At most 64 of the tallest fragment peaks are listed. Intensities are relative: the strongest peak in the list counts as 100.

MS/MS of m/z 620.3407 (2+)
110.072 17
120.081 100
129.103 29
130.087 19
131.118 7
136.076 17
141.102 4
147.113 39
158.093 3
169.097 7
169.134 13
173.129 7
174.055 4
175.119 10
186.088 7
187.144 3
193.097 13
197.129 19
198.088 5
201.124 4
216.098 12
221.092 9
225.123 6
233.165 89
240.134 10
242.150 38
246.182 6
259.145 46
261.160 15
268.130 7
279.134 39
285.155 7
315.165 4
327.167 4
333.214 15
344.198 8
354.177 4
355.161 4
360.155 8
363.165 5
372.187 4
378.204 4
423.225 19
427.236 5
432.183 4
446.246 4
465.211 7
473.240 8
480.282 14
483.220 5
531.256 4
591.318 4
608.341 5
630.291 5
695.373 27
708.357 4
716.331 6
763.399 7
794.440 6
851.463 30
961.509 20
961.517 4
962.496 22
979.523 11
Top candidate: FIQGVSQFSVK
Certainty: very strong
Competing matches: nothing close
Monoisotopic mass: 1238.6659 Da | Mass error: +0.7 ppm | Explained intensity: 60% | Backbone bonds with an ion: 9 of 10 | Cleavage: one end was not made by the enzyme | Residues whose order the peaks leave open: F1-I2
Fragment matches: {"F immonium": 120.081, "a2": 233.165, "y1": 147.113, "internal-IQ": 242.150, "y8": 851.463, "y1-H2O": 129.103, "y6": 695.373, "y9-NH3": 962.496, "y9-H2O": 961.509, "y1-NH3": 130.087, "y3": 333.214, "b2": 261.160, "y4": 480.282, "internal-SQ": 216.098, "y9": 979.523, "internal-QG": 186.088, "internal-QGV": 285.155, "y7": 794.440, "y2": 246.182, "y5": 608.341, "internal-SQ-H2O": 198.088, "internal-SQF": 363.165, "internal-VSQ": 315.165, "internal-QGVS": 372.187, "y5-NH3": 591.318, "internal-QG-CO": 158.093}

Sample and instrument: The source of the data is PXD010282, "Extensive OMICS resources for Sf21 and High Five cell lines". The study covers Spodoptera frugiperda and Trichoplusia ni. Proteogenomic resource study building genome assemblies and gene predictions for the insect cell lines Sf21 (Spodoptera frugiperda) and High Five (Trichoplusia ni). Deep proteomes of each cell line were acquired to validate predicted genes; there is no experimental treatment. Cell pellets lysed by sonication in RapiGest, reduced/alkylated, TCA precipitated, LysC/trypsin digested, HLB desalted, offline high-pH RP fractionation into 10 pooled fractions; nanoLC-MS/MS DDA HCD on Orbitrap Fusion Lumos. The sample: strain: Sf21; material: cells; extract: tryptic peptides, high pH reversed-phase prefractionated; method: MaxQuant Andromeda peak list, HCD FTMS. The enzyme used for digestion was trypsin. These are deconvoluted peaks, so an ion of higher charge, the precursor included, can appear at its 1+ m/z.